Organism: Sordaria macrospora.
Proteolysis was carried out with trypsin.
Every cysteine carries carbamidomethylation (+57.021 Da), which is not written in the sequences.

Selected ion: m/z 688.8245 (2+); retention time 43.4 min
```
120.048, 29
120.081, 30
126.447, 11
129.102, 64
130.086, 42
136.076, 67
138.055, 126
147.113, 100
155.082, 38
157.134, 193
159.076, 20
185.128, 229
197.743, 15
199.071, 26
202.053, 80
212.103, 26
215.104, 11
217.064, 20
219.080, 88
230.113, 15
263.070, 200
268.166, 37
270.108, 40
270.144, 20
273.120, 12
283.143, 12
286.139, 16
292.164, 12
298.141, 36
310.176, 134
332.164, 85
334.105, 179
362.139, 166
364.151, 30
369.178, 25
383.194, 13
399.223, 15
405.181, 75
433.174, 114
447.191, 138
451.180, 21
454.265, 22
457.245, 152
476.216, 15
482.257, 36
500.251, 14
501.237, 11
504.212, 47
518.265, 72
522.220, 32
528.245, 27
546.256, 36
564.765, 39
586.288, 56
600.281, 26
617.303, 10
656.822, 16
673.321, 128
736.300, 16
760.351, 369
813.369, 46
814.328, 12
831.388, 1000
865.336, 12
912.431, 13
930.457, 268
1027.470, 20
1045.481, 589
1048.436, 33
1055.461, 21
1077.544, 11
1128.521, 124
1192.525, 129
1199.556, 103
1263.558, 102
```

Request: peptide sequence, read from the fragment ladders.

For the precursor at m/z 688.8245 in charge state 2+, the neutral mass is 1375.634 Da.

Starting from water plus a proton (19.018), the y series reads from the C-terminus:
y1 147.113: +128.095 = K
y2 310.176: +163.063 = Y
y3 457.245: +147.069 = F
y4 586.288: +129.043 = E
y5 673.321: +87.033 = S
y6 760.351: +87.030 = S
y7 831.388: +71.037 = A
y8 930.457: +99.069 = V
y9 1045.481: +115.024 = D
y10 1192.525: +147.044 = M(+15.99)
y11 1263.558: +71.033 = A
Remaining mass between the last y ion and MH+: 113.08 = L/I

The b-ion series, read from the N-terminus, with a start of 1.007 (one proton):
b2 185.128: +184.121 = possibly A + L/I
b3 332.164: +147.036 = M(+15.99)
b4 447.191: +115.027 = D
b5 546.256: +99.065 = V

Peptide match IAM(ox)DVASSEFYK; calc. mass 1375.633 Da. The masses do not tell L from I, so that choice is not read from the ladders.

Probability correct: 99%
Ion assignments: 120.081 immonium F | 129.102 y1-H2O | 130.086 y1-NH3 | 136.076 immonium Y | 147.113 y1 | 157.134 a2 | 159.076 AS internal | 185.128 b2 | 215.104 DV internal | 219.080 AM(ox) internal | 263.070 M(ox)D internal | 268.166 b3-CH4SO | 286.139 DVA internal | 292.164 y2-H2O | 310.176 y2 | 332.164 b3 | 334.105 AM(ox)D internal | 362.139 M(ox)DV internal | 364.151 SEF internal | 383.194 b4-CH4SO | 433.174 AM(ox)DV internal | 447.191 b4 | 451.180 SSEF internal | 457.245 y3 | 482.257 b5-CH4SO | 518.265 a5 | 528.245 b5-H2O | 546.256 b5 | 586.288 y4 | 656.822 p-CH4SO++ | 673.321 y5 | 760.351 y6 | 831.388 y7 | 930.457 y8 | 1027.470 y9-H2O | 1045.481 y9 | 1128.521 y10-CH4SO | 1192.525 y10 | 1199.556 y11-CH4SO | 1263.558 y11